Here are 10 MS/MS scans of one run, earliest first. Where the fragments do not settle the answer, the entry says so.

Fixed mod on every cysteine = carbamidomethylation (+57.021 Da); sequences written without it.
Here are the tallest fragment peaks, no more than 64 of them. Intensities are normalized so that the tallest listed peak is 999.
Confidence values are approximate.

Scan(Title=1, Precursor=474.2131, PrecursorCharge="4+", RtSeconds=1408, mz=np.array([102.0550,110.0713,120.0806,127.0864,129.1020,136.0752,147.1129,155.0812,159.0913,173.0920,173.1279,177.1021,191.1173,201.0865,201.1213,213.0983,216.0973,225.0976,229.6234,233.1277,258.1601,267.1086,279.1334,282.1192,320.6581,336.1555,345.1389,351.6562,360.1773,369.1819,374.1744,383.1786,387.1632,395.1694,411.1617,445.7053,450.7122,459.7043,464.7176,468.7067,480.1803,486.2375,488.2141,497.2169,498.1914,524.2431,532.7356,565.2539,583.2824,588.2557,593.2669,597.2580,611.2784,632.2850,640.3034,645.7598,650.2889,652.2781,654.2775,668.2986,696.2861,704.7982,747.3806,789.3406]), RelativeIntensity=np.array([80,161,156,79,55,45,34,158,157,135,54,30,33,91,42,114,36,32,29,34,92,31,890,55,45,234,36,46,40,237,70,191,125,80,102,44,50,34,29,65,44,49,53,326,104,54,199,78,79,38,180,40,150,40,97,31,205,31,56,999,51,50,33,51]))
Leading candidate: AEWVTNEAGFSHSHQHG (confidence 0.99)
Precursor mass error: +2.3 ppm
Bond coverage: 12 of 16
Termini: one end was not made by the enzyme
Explained peaks: imm. E (102.0550), imm. H (110.0713), imm. F (120.0806), imm. W (159.0913), a2 (173.0920), b2 (201.0865), y2 (213.0983), int. TNE (345.1389), y6^2 (351.6562), b3 (387.1632), y7^2 (395.1694), y8-H2O^2 (459.7043), y8^2 (468.7067), b4 (486.2375), y9-H2O^2 (488.2141), y9^2 (497.2169), y10^2 (532.7356), y5 (565.2539), y11-H2O^2 (588.2557), y11^2 (597.2580), y12-NH3^2 (645.7598), y12^2 (654.2775), y13-NH3^2 (696.2861), y13^2 (704.7982), y7 (789.3406)

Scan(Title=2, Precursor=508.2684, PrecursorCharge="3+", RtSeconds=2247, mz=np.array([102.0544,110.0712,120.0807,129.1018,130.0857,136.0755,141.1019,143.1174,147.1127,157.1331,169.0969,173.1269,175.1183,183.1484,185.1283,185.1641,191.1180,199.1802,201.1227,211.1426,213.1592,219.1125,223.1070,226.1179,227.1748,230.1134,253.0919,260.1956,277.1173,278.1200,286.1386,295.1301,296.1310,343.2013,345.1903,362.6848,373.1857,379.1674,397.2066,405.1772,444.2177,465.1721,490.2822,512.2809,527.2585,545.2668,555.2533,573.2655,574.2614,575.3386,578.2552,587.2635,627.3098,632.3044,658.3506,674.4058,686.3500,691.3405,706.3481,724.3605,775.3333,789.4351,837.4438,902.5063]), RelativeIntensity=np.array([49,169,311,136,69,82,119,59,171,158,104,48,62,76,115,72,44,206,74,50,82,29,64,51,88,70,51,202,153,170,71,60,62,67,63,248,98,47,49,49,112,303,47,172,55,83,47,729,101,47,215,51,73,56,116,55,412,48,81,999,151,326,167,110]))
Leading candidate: unassigned

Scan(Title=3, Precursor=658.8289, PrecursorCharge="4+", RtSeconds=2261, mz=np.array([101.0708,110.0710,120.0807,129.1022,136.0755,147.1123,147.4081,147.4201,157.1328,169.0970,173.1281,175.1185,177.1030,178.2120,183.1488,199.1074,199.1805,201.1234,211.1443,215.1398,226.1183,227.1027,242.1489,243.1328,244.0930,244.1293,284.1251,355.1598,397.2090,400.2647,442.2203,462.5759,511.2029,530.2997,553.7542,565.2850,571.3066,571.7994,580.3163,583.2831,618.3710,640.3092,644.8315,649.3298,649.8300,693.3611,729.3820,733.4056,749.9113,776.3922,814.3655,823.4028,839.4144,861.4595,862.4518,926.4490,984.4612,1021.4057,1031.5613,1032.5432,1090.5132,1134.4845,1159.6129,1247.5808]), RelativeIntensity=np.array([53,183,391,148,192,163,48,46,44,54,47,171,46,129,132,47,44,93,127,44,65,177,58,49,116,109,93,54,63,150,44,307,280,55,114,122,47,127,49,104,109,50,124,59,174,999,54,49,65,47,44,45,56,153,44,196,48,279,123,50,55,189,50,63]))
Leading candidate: AM(ox)SSHFTQDLLPEQGIQDAFPKR (confidence 0.99)
Precursor mass error: +4.3 ppm
Bond coverage: 12 of 22
Termini: one end was not made by the enzyme
Explained peaks: imm. Q (101.0708), imm. H (110.0710), imm. F (120.0807), y1 (175.1185), int. LP-CO (183.1488), int. PE-CO (199.1074), int. LP (211.1443), int. PE (227.1027), int. IQ (242.1489), int. QD (244.0930), int. PEQ (355.1598), y3 (400.2647), y12^3 (462.5759), b9^2 (511.2029), y4-NH3 (530.2997), y10-H2O^2 (571.3066), y10-NH3^2 (571.7994), y10^2 (580.3163), y5 (618.3710), y11^2 (644.8315), y12^2 (693.3611), y6 (733.4056), y13^2 (749.9113), y20^3 (776.3922), y7 (861.4595), y7 13C (862.4518), b9 (1021.4057), y9 (1031.5613), b10 (1134.4845), y10 (1159.6129), b11 (1247.5808)

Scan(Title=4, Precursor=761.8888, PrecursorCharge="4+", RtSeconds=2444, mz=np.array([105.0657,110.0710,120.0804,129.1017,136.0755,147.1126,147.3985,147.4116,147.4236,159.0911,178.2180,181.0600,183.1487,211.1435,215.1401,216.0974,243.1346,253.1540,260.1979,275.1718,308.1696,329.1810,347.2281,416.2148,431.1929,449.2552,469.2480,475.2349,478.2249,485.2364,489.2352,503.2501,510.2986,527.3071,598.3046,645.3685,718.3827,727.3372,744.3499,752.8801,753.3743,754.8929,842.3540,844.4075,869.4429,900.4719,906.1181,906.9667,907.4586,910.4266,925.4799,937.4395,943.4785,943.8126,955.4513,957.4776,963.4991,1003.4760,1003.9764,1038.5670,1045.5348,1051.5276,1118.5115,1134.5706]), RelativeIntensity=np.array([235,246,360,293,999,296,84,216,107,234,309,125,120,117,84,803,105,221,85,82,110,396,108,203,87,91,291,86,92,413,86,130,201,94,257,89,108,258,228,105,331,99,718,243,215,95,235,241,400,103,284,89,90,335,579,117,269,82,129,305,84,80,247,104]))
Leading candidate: SQLLAHQFIWNMKTNIYLDEEGHQK at M+1 (confidence 0.90)
Bond coverage: 15 of 24
Explained peaks: imm. H (110.0710), imm. F (120.0804), y1-H2O (129.1017), imm. Y (136.0755), y1 (147.1126), imm. W (159.0911), b2 (216.0974), y2 (275.1718), b3 (329.1810), y4 (469.2480), int. NMKT (475.2349), y8^2 (478.2249), y5 (598.3046), y6 (727.3372), y7 (842.3540), y20^3 (844.4075), b15^2 (906.9667), b8-H2O (907.4586), y15^2 (910.4266), b8 (925.4799), y8-H2O (937.4395), y23^3 (943.4785), y23^3 13C (943.8126), y8 (955.4513), b16^2 (963.4991), y16^2 (1003.4760), y16^2 13C (1003.9764), b9 (1038.5670), y9 (1118.5115)

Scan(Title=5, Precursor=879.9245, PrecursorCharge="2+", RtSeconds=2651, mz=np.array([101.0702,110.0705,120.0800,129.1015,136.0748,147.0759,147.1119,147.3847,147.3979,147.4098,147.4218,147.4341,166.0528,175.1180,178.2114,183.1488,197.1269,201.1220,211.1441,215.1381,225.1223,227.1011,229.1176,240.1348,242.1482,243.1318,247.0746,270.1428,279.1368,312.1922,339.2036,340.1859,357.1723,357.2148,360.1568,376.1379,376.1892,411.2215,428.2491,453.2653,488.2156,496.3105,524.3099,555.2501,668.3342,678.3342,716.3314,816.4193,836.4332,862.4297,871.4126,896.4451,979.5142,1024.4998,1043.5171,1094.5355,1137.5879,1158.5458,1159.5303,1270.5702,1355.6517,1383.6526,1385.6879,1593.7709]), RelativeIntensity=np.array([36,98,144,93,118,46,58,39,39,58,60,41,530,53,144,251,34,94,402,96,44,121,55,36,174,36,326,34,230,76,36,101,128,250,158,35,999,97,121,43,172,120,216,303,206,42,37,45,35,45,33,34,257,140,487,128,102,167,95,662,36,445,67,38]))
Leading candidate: MDIQLDPARDDLPLM(ox) (confidence 0.99)
Precursor mass error: +0.9 ppm
Bond coverage: 9 of 14
Termini: one end was not made by the enzyme
Explained peaks: imm. Q (101.0702), y1 (166.0528), int. LP-CO (183.1488), int. DI-CO (201.1220), int. LP (211.1441), y2-CH4SO (215.1381), int. DI (229.1176), int. IQ (242.1482), b2 (247.0746), y2 (279.1368), y3-CH4SO (312.1922), int. DIQ (357.1723), b3 (360.1568), y3 (376.1892), b4 (488.2156), int. PARDD (555.2501), int. PARDDL (668.3342), b6 (716.3314), precursor-NH3^2 (871.4126), y9-CH4SO (979.5142), y9 (1043.5171), y10-CH4SO (1094.5355), y10 (1158.5458), y10 13C (1159.5303), b11 (1270.5702), a12 (1355.6517), b12 (1383.6526)

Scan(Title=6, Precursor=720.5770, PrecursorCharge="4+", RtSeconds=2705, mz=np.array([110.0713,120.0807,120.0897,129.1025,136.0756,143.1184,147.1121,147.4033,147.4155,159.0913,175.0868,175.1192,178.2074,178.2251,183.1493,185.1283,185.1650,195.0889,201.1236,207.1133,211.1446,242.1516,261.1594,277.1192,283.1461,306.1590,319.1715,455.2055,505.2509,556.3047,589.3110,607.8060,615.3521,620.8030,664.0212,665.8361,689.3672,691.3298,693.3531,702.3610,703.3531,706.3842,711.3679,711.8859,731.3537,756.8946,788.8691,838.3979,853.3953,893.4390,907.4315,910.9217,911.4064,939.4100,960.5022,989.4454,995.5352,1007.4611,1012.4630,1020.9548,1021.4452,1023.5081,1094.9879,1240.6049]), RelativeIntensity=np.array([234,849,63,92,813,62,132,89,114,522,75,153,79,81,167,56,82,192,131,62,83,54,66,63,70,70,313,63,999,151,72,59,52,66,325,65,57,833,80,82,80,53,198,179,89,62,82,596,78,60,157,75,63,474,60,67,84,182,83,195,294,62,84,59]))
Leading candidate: GHM(ox)LYLTGDRGIMDEDGYFWWSGR at M+1 (confidence 0.98)
Bond coverage: 12 of 23
Explained peaks: imm. H (110.0713), imm. F (120.0807), imm. Y (136.0756), imm. W (159.0913), y1 (175.1192), b2 (195.0889), y3 (319.1715), b4 (455.2055), y4 (505.2509), b12^2 (665.8361), y5 (691.3298), a6 (703.3531), b6 (731.3537), b14^2 (788.8691), y6 (838.3979), b15^2 (853.3953), b17^2 (939.4100), b18^2 (1020.9548), b18^2 13C (1021.4452)

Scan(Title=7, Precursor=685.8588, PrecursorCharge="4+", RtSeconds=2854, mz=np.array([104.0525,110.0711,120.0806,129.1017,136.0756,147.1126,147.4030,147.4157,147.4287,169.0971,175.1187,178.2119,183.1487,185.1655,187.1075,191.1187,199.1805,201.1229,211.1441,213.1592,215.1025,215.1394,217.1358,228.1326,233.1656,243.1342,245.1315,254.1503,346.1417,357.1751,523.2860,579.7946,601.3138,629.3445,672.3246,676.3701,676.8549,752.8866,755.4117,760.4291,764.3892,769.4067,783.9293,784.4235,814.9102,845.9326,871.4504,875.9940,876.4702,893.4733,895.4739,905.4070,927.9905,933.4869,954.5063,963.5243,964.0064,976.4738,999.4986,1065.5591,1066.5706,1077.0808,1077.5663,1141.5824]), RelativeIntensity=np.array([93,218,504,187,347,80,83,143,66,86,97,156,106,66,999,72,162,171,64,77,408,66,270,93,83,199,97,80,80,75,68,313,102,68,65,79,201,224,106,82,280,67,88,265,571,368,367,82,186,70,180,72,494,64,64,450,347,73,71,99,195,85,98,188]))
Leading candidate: DVMLENLALLTSLDVHHQKQHLGE (confidence 0.90)
Precursor mass error: +1.7 ppm
Bond coverage: 10 of 23
Termini: one end was not made by the enzyme
Explained peaks: imm. M (104.0525), imm. H (110.0711), a2 (187.1075), int. SL (201.1229), b2 (215.1025), int. LT (215.1394), int. ML-CO (217.1358), int. NL (228.1326), int. LE (243.1342), int. ML (245.1315), b3 (346.1417), int. LEN (357.1751), y13^2 (764.3892), y14^2 (814.9102), y15^2 (871.4504), y16^2 (927.9905), y17-H2O^2 (954.5063), y17^2 (963.5243), y8 (976.4738), b9 (999.4986), y19^2 (1077.0808), y19^2 13C (1077.5663), y20^2 (1141.5824)

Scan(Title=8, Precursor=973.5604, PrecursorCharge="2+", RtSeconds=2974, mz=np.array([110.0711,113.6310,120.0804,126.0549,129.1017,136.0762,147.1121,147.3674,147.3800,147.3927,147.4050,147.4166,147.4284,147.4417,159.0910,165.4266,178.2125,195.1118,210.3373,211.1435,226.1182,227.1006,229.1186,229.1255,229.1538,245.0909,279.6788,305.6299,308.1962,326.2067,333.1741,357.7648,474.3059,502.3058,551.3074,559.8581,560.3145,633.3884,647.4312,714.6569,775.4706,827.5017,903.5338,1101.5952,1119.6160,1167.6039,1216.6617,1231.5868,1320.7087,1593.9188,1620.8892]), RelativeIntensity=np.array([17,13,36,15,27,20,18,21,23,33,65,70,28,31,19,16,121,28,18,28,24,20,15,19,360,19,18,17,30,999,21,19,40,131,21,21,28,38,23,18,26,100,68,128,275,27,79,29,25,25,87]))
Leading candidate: ILIHGLQGASEPPPPLPPL (confidence 0.90)
Precursor mass error: +1.3 ppm
Bond coverage: 8 of 18
Termini: one end was not made by the enzyme
Explained peaks: imm. H (110.0711), int. PP (195.1118), y2-H2O (211.1435), int. EP (227.1006), y2 (229.1538), y3-H2O (308.1962), y3 (326.2067), int. PPPPL (502.3058), b11-H2O^2 (551.3074), b11^2 (560.3145), y6 (633.3884), b6 (647.4312), b7 (775.4706), y8 (827.5017), b9 (903.5338), b11-H2O (1101.5952), b11 (1119.6160), b12 (1216.6617), b16 (1620.8892)

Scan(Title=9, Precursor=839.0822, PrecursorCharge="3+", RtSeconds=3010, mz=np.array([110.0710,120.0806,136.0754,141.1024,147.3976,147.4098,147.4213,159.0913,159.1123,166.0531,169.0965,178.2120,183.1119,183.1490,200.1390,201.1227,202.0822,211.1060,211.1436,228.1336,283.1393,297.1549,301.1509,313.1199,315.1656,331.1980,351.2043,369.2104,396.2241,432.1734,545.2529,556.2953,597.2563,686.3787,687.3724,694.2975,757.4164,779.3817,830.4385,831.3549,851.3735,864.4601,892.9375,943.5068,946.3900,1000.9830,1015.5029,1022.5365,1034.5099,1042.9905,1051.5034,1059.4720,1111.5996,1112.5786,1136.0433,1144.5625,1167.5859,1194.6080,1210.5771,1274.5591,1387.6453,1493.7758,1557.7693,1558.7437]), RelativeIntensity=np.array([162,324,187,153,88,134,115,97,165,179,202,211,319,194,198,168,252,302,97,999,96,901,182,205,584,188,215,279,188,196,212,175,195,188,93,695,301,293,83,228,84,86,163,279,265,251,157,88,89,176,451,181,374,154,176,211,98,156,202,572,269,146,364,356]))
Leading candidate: INSVTTDNIGLLSQLDHPHFFM(ox) (confidence 0.99)
Precursor mass error: +1.4 ppm
Bond coverage: 16 of 21
Termini: one end was not made by the enzyme
Explained peaks: imm. H (110.0710), imm. F (120.0806), y1 (166.0531), int. VT-H2O (183.1119), a2 (200.1390), int. VT (201.1227), int. NS (202.0822), b2-NH3 (211.1060), b2 (228.1336), int. NSV-H2O (283.1393), b3-H2O (297.1549), int. NSV (301.1509), y2 (313.1199), b3 (315.1656), b4-H2O (396.2241), int. TTDN (432.1734), y4 (597.2563), y5 (694.2975), y13^2 (779.3817), y6 (831.3549), y15^2 (892.9375), y7 (946.3900), y17^2 (1000.9830), b10 (1015.5029), y18-NH3^2 (1042.9905), y18^2 (1051.5034), y8 (1059.4720), y20-NH3^2 (1136.0433), y20^2 (1144.5625), y10-CH4SO (1210.5771), y10 (1274.5591), y11 (1387.6453), y13 (1557.7693)

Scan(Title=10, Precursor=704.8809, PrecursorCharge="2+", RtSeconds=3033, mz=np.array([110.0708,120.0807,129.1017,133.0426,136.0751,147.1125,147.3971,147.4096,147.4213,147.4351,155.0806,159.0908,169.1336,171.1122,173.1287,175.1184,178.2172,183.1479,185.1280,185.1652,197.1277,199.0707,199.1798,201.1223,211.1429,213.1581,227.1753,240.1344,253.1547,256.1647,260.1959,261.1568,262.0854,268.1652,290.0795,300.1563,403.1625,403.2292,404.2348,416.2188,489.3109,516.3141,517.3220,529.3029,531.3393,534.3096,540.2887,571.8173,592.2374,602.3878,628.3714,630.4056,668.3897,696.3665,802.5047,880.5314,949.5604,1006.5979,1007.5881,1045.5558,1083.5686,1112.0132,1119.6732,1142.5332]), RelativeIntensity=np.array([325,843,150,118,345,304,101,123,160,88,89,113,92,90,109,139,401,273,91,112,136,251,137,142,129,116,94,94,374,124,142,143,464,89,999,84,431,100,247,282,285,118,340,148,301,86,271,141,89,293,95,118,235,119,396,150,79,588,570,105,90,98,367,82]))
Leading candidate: CELGFSILTQLK (confidence 0.99)
Precursor mass error: +2.9 ppm
Bond coverage: 8 of 11
Termini: one end was not made by the enzyme
Explained peaks: imm. F (120.0807), y1-H2O (129.1017), a1 (133.0426), y1 (147.1125), y2 (260.1959), a2 (262.0854), b2 (290.0795), int. ELG (300.1563), b3 (403.1625), y4 (489.3109), y5 (602.3878), precursor-NH3^2 (696.3665), y7 (802.5047), y8 (949.5604), y9 (1006.5979), y9 13C (1007.5881), y10 (1119.6732)

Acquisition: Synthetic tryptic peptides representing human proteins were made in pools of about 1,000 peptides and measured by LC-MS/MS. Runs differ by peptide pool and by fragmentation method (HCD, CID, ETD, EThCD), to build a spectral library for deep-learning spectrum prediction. Conditions of this sample: run type: standard; material: synthetic tryptic peptide pool. Instrument: Orbitrap Fusion ETD; fragmentation: HCD. The peptides are synthetic standards.